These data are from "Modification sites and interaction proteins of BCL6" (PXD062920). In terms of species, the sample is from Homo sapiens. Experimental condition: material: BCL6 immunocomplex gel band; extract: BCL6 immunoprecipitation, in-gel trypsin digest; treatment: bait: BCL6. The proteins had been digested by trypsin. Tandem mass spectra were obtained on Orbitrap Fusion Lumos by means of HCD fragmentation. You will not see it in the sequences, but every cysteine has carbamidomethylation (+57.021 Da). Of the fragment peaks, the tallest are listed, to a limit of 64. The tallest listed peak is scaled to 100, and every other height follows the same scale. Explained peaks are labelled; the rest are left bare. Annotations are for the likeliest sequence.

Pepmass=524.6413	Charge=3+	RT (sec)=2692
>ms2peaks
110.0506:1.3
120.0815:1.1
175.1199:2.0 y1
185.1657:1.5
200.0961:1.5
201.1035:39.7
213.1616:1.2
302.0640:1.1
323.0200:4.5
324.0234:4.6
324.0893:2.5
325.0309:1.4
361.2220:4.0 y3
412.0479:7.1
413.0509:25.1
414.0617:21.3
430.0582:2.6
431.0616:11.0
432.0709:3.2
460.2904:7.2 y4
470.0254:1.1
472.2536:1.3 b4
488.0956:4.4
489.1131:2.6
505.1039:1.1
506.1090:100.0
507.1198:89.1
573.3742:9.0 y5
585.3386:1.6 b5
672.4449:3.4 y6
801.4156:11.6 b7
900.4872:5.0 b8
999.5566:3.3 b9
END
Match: SRDILTDVVIVVSR - 90%
Modifications: none
Share of listed intensity explained: 13%
Cleavages seen: 8 of 13
Source protein: B-cell lymphoma 6 protein (BCL6, P41182)
Location: 27-40
Protein's organism: Homo sapiens
Precursor neutral mass: 1570.902 Da